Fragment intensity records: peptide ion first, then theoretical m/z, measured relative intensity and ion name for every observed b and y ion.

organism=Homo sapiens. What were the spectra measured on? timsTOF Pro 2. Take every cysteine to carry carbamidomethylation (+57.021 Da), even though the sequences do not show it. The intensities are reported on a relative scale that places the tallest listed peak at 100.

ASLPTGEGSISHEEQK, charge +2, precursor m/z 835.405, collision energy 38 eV
369.2133 | 70 b4
404.2140 | 65 y3
533.2566 | 39 y4
656.3250 | 63 b7
670.3155 | 15 y5
713.3464 | 68 b8
757.3475 | 93 y6
800.3785 | 68 b9
870.4316 | 72 y7
913.4625 | 39 b10
957.4636 | 49 y8
1000.4946 | 54 b11
1014.4850 | 100 y9
1143.5277 | 15 y10
1200.5491 | 30 y11
1266.5961 | 69 b13
1301.5968 | 31 y12
1398.6495 | 73 y13

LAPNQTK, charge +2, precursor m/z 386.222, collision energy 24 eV
248.1605 | 9 y2
376.2191 | 8 y3
490.2620 | 45 y4
587.3148 | 100 y5
658.3519 | 17 y6

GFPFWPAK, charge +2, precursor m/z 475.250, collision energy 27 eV
218.1499 | 11 y2
302.1499 | 16 b3
315.2027 | 18 y3
501.2820 | 27 y4
648.3504 | 33 y5
745.4032 | 100 y6

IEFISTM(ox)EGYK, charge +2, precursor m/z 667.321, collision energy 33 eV
243.1339 | 33 b2
310.1761 | 16 y2
367.1976 | 45 y3
390.2024 | 40 b3
496.2402 | 10 y4
503.2864 | 3 b4
590.3184 | 6 b5
643.2756 | 16 y5
744.3232 | 27 y6
831.3553 | 100 y7
838.4015 | 10 b7
944.4393 | 56 y8
1024.4656 | 17 b9
1091.5078 | 22 y9
1220.5504 | 31 y10

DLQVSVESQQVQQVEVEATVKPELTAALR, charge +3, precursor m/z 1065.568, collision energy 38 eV
357.1768 | 100 b3
456.2453 | 87 b4
543.2773 | 54 b5
642.3457 | 14 b6
771.3883 | 58 b7
773.4516 | 26 y7
991.5495 | 35 y18++
1041.0837 | 46 y19++
1105.1130 | 86 y20++
1213.6060 | 60 b11
1277.1796 | 29 y23++
1370.2297 | 99 y25++
1419.7640 | 68 y26++

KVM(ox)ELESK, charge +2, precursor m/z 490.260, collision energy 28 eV
234.1448 | 46 y2
363.1874 | 38 y3
375.2061 | 27 b3
476.2715 | 32 y4
504.2487 | 10 b4
605.3141 | 28 y5
617.3327 | 23 b5
746.3753 | 100 b6
752.3495 | 61 y6
833.4073 | 19 b7
851.4179 | 80 y7

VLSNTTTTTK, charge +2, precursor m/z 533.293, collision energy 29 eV
213.1598 | 9 b2
248.1605 | 11 y2
349.2082 | 9 y3
414.2347 | 17 b4
450.2558 | 16 y4
515.2824 | 8 b5
551.3035 | 18 y5
616.3301 | 7 b6
652.3512 | 18 y6
717.3777 | 2 b7
766.3941 | 14 y7
853.4261 | 100 y8
966.5102 | 21 y9

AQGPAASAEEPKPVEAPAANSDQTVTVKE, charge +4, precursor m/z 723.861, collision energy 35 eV
257.1244 | 13 b3
276.1554 | 13 y2
354.1772 | 22 b4
375.2238 | 11 y3
425.2143 | 20 b5
476.2715 | 54 y4
496.2514 | 22 b6
560.7776 | 24 y10++
569.2804 | 15 b12++
575.3399 | 27 y5
583.2834 | 24 b7
631.8148 | 15 y12++
654.3206 | 6 b8
676.3876 | 27 y6
680.3412 | 29 y13++
715.8597 | 32 y14++
731.8622 | 16 b15++
767.3808 | 100 b16++
780.3810 | 18 y15++
783.3632 | 35 b9
804.4462 | 14 y7
851.4258 | 14 b18++
878.4416 | 7 y17++
886.9443 | 24 b19++
912.4058 | 22 b10
919.4731 | 41 y8
943.9658 | 15 b20++
987.4818 | 39 b21++
1006.5051 | 38 y9
1009.4585 | 13 b11
1044.9952 | 17 b22++
1055.5367 | 13 y20++
1109.0245 | 14 b23++
1120.5481 | 18 y10
1137.5535 | 16 b12
1155.5767 | 21 y22++
1159.5483 | 7 b24++
1191.5852 | 19 y11
1199.0927 | 15 y23++
1209.0826 | 3 b25++
1262.6223 | 14 y12
1270.1298 | 20 y25++
1333.6747 | 15 b14
1359.6750 | 4 y13

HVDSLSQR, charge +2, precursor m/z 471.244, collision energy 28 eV
237.1346 | 9 b2
303.1775 | 5 y2
352.1616 | 7 b3
390.2096 | 9 y3
439.1936 | 7 b4
503.2936 | 6 y4
552.2776 | 4 b5
590.3256 | 24 y5
639.3097 | 6 b6
705.3526 | 100 y6
767.3682 | 6 b7
804.4210 | 56 y7

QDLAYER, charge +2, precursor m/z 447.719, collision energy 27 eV
244.0928 | 8 b2
304.1616 | 12 y2
357.1768 | 12 b3
428.2140 | 4 b4
467.2249 | 63 y3
538.2620 | 100 y4
651.3461 | 25 y5
720.3199 | 2 b6
766.3730 | 21 y6

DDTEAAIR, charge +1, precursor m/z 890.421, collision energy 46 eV
288.2030 | 71 y2
359.2401 | 57 y3
430.2773 | 50 y4
532.1885 | 39 b5
559.3198 | 16 y5
603.2256 | 59 b6
660.3675 | 100 y6
716.3098 | 41 b7
775.3945 | 40 y7

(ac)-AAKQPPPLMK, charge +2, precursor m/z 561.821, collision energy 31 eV
278.1533 | 25 y2
313.1870 | 16 b3
441.2456 | 48 b4
488.2901 | 10 y4
538.2984 | 9 b5
585.3429 | 28 y5
635.3511 | 24 b6
682.3956 | 100 y6
810.4542 | 20 y7
845.4880 | 34 b8
976.5284 | 4 b9